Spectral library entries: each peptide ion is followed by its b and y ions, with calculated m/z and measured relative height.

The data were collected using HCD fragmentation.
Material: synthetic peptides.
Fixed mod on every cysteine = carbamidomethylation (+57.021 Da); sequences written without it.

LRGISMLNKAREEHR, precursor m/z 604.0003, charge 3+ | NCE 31
175.119=77 "y1"
270.192=10 "b2"
312.178=79 "y2"
441.220=9 "y3"
463.252=4 "y7^2"
527.330=4 "b5"
570.263=6 "y4"
620.869=5 "b11^2"
658.370=5 "b6"
685.390=10 "b12^2"
685.852=15 "y11^2"
742.394=9 "y12^2"
749.912=100 "b13^2"
770.904=41 "y13^2"
818.441=59 "b14^2"
885.497=6 "b8"

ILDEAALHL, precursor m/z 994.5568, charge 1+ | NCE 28
269.161=100 "y2"
382.245=24 "y3"
453.282=30 "y4"
613.319=80 "b6"
653.362=18 "y6"
726.403=34 "b7"
863.462=65 "b8"
881.473=21 "y8"

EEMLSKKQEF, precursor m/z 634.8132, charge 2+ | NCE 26
166.086=73 "y1"
259.092=98 "b2"
390.133=48 "b3"
505.771=99 "y8^2"
552.274=80 "b9^2"
766.409=100 "y6"
846.439=31 "b7"
879.493=58 "y7"
1010.534=35 "y8"

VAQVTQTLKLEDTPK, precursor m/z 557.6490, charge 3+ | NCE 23
147.113=1 "y1"
171.113=32 "b2"
244.166=2 "y2"
299.171=19 "b3"
345.213=6 "y3"
398.240=4 "b4"
415.735=2 "y7^2"
460.240=2 "y4"
472.277=1 "y8^2"
485.290=1 "b9^2"
499.287=1 "b5"
522.800=4 "y9^2"
541.832=1 "b10^2"
586.830=5 "y10^2"
589.283=1 "y5"
606.353=1 "b11^2"
627.346=1 "b6"
637.354=39 "y11^2"
663.867=1 "b12^2"
686.888=66 "y12^2"
702.367=3 "y6"
714.391=1 "b13^2"
728.394=1 "b7"
750.917=100 "y13^2"
786.436=54 "y14^2"
830.462=1 "y7"
841.478=1 "b8"
943.546=1 "y8"
1044.594=1 "y9"
1172.652=1 "y10"
1273.700=1 "y11"

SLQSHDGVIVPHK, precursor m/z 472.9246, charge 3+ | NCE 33
147.113=9 "y1"
191.116=1 "y3^2"
201.123=22 "b2"
240.650=2 "y4^2"
284.172=23 "y2"
297.192=1 "y5^2"
329.182=1 "b3"
363.164=1 "b7^2"
381.224=100 "y3"
480.293=17 "y4"
501.280=16 "y9^2"
544.796=14 "y10^2"
553.273=1 "b5"
593.377=16 "y5"
608.825=10 "y11^2"
665.367=3 "y12^2"
668.300=3 "b6"
692.445=2 "y6"
725.321=14 "b7"
749.467=13 "y7"
824.390=21 "b8"
864.494=12 "y8"
937.474=6 "b9"
1001.553=4 "y9"
1036.542=1 "b10"
1088.585=1 "y10"

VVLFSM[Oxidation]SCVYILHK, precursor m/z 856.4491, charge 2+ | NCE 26
147.113=12 "y1"
199.144=78 "b2"
284.172=27 "y2"
312.228=53 "b3"
397.256=40 "y3"
510.340=21 "y4"
627.305=34 "y10^2"
673.403=27 "y5"
700.839=45 "y11^2"
757.381=100 "y12^2"
806.915=34 "y13^2"
932.502=23 "y7"
1019.534=36 "y8"
1039.495=15 "b9"
1166.570=19 "y9"
1202.558=12 "b10"
1253.602=73 "y10"
1400.670=45 "y11"
1513.754=25 "y12"

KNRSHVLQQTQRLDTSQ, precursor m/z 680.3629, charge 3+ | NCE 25
147.076=100 "y1"
234.108=35 "y2"
312.172=6 "b5^2"
335.156=12 "y3"
361.706=36 "b6^2"
418.248=42 "b7^2"
450.183=5 "y4"
482.278=52 "b8^2"
546.307=35 "b9^2"
596.831=13 "b10^2"
602.799=4 "y10^2"
659.341=12 "y11^2"
660.860=9 "b11^2"
719.368=8 "y6"
722.406=9 "b6"
738.911=7 "b12^2"
795.453=11 "b13^2"
835.490=8 "b7"
847.427=9 "y7"
852.966=37 "b14^2"
903.490=17 "b15^2"
947.006=35 "b16^2"
948.474=27 "y8"
955.993=10 "y16^2"
1076.533=13 "y9"
1204.592=12 "y10"

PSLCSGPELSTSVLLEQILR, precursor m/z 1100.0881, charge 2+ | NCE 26
175.119=29 "y1"
185.092=13 "b2"
288.203=13 "y2"
298.176=22 "b3"
401.287=14 "y3"
458.207=43 "b4"
529.346=27 "y4"
545.239=16 "b5"
602.260=15 "b6"
658.388=41 "y5"
771.472=30 "y6"
828.356=21 "b8"
871.488=6 "y16^2"
884.556=43 "y7"
941.440=38 "b9"
951.504=29 "y17^2"
983.625=15 "y8"
1008.046=15 "y18^2"
1028.472=18 "b10"
1070.657=27 "y9"
1129.519=7 "b11"
1171.704=36 "y10"
1258.737=100 "y11"
1371.821=29 "y12"
1428.704=12 "b14"
1597.916=42 "y14"
1654.937=37 "y15"
1741.969=21 "y16"

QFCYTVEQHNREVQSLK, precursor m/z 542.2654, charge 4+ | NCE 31
147.113=26 "y1"
260.197=7 "y2"
276.134=8 "b2"
347.229=7 "y3"
370.872=2 "y9^3"
430.253=2 "y7^2"
456.572=4 "y11^3"
475.287=3 "y4"
487.275=13 "y8^2"
489.595=13 "y12^3"
523.278=28 "y13^3"
555.804=34 "y9^2"
577.632=25 "y14^3"
619.834=37 "y10^2"
630.976=17 "y15^3"
684.355=100 "y11^2"
733.889=63 "y12^2"
784.413=67 "y13^2"
865.945=15 "y14^2"

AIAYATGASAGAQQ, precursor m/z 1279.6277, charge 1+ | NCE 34
147.076=20 "y1"
185.128=45 "b2"
256.166=100 "b3"
275.135=54 "y2"
346.172=15 "y3"
403.194=19 "y4"
419.229=32 "b4"
474.231=16 "y5"
490.266=14 "b5"
561.263=35 "y6"
591.314=9 "b6"
632.300=7 "y7"
648.335=25 "b7"
689.321=5 "y8"
719.372=20 "b8"
790.369=6 "y9"
806.404=6 "b9"
861.406=6 "y10"
934.463=5 "b11"
1005.500=3 "b12"

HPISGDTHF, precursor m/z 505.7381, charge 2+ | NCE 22
166.086=12 "y1"
235.119=44 "b2"
303.145=17 "y2"
404.193=49 "y3"
423.199=100 "b8^2"
437.209=86 "y8^2"
607.283=38 "b6"
663.273=12 "y6"
708.331=32 "b7"
776.357=36 "y7"
845.390=8 "b8"
873.410=51 "y8"

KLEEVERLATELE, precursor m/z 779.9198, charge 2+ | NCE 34
148.060=41 "y1"
242.186=27 "b2"
261.145=51 "y2"
371.229=16 "b3"
390.187=4 "y3"
442.745=6 "b7^2"
491.235=3 "y4"
499.287=7 "b8^2"
500.271=8 "b4"
534.806=15 "b9^2"
562.272=1 "y5"
585.330=28 "b10^2"
599.340=6 "b5"
649.851=100 "b11^2"
675.356=1 "y6"
706.393=37 "b12^2"
728.383=3 "b6"
831.457=18 "y7"
884.484=11 "b7"
960.500=25 "y8"
997.568=8 "b8"
1059.568=29 "y9"
1068.605=15 "b9"
1169.652=8 "b10"
1188.611=36 "y10"
1298.695=24 "b11"
1317.653=61 "y11"
1411.779=2 "b12"
1430.737=23 "y12"

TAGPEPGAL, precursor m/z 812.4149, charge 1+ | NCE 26
173.092=1 "b2"
230.114=1 "b3"
260.160=1 "y3"
327.166=3 "b4"
357.213=100 "y4"
456.209=33 "b5"
486.256=1 "y5"
553.262=3 "b6"
583.309=13 "y6"
610.283=6 "b7"
640.330=37 "y7"
681.320=26 "b8"
711.367=2 "y8"